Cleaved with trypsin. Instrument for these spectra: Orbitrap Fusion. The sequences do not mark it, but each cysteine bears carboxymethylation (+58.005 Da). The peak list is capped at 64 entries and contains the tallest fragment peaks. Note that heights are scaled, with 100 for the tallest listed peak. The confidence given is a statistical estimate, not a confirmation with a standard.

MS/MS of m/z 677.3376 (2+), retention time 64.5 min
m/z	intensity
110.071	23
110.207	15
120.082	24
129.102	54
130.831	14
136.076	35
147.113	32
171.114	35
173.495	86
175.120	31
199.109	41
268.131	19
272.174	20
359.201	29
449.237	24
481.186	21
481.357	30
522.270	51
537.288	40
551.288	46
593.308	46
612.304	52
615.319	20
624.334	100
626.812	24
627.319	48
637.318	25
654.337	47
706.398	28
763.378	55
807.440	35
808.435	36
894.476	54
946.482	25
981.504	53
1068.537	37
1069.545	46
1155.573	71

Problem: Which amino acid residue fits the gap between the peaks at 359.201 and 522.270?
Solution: The gap equals 163.069 and corresponds to tyrosine (Y), which has a residue mass of 163.063.

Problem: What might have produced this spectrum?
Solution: TPSSSSTLAYSPR 99%

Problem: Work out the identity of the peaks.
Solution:
mz,ion
1155.573,y(11)
894.476,y(8)
981.504,y(9)
522.270,y(4)
593.308,y(5)
1069.545,y(10) iso1
199.109,b(2)
1068.537,y(10)
136.076,Imm-Y
171.114,a(2)
807.440,y(7)
175.120,y(1)
359.201,y(3)
706.398,y(6)
626.812,y(12)²⁺
272.174,y(2)
268.131,b(3)-H2O

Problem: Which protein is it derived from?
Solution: E3 ubiquitin-protein ligase TRAF7 (TRAF7, Q6Q0C0), residues 59 to 71.